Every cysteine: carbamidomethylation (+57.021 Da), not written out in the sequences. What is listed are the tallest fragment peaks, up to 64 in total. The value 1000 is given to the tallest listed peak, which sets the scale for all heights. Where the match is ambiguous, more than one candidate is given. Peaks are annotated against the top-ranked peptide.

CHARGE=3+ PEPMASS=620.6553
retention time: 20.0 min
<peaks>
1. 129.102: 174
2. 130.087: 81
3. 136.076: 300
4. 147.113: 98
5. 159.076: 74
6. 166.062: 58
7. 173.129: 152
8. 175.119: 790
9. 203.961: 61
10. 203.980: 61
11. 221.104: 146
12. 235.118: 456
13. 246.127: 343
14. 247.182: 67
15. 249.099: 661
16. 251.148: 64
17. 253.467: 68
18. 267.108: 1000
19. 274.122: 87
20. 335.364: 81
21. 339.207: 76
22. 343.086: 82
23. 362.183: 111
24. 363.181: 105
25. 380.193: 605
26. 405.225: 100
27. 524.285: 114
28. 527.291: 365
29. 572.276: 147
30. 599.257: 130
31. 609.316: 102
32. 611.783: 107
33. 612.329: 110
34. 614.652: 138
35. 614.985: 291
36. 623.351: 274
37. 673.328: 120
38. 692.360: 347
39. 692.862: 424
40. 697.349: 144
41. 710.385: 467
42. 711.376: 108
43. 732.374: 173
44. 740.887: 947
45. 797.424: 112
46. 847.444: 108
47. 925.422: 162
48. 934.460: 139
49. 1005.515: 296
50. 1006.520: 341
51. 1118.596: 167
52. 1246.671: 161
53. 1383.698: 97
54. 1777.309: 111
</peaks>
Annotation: 175.119 [y1] | 524.285 [y4] | 623.351 [y5] | 710.385 [y6] | 847.444 [y7] | 1005.515 [y9] | 1118.596 [y10] | 1383.698 [y12] | 692.360 [y12++] | 740.887 [y13++] | 797.424 [y14++] | 267.108 [b2] | 380.193 [b3] | 405.225 [y3-H2O] | 732.374 [y13-NH3++] | 249.099 [b2-H2O] | 362.183 [b3-H2O] | 614.652 [precursor-H2O+++] | 614.985 [precursor-NH3+++] | 159.076 [int AS] | 235.118 [int PH] | 692.862 [y12++ M+1] | 1006.520 [y9 M+1]
Likeliest peptide: EHLPHQIASHSVTTFR (0.99)
Mods: none; Formula: C82H126N26O24; Mass error: +0.1 ppm; Bonds covered: 10 of 15; Protein: Probable JmjC domain-containing histone demethylation protein 2C (JMJD1C, Q15652); Species: Homo sapiens; Observed mass: 1858.944 Da; Order not fixed by the main ion series: E1-H2, H5-Q6, A8-S9, T13-F15

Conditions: The material is from Homo sapiens. Recorded for this sample: run type: fraction series; strain: Hep3B; material: cells; health: hepatocellular carcinoma; method: Q Exactive, data-dependent LC-MS/MS; fraction: fraction 9. Fragment ions were generated by HCD.